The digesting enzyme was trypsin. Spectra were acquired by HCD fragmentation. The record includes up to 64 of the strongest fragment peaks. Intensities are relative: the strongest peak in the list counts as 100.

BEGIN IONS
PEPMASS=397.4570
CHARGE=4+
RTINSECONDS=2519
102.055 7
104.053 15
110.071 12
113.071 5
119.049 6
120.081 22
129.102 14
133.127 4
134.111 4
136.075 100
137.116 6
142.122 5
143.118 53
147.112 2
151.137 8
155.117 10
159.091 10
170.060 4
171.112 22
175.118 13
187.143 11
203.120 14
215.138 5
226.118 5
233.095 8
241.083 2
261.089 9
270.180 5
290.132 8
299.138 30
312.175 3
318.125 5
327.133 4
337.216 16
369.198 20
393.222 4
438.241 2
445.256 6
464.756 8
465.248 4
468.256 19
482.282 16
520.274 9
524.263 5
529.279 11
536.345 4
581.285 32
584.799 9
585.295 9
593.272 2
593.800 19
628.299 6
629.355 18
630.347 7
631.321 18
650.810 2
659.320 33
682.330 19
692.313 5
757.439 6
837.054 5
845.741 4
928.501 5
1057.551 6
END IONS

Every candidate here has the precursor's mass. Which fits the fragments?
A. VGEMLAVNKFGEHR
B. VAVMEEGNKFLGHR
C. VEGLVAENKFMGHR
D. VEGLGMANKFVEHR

Selected: B, VAVMEEGNKFLGHR. Number of matched b and y ions: 4 for A, 13 for B, 3 for C and 4 for D.

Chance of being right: 0.99
Annotation: 175.118 -> y1, 312.175 -> y2, 369.198 -> y3, 482.282 -> y4, 629.355 -> y5, 757.439 -> y6, 928.501 -> y8, 464.756 -> y8++, 1057.551 -> y9, 529.279 -> y9++, 593.800 -> y10++, 171.112 -> b2, 270.180 -> b3, 520.274 -> y9-H2O++, 584.799 -> y10-H2O++, 650.810 -> y11-NH3++, 143.118 -> a2, 233.095 -> internal ME-CO, 261.089 -> internal ME, 102.055 -> immonium E, 104.053 -> immonium M, 110.071 -> immonium H, 120.081 -> immonium F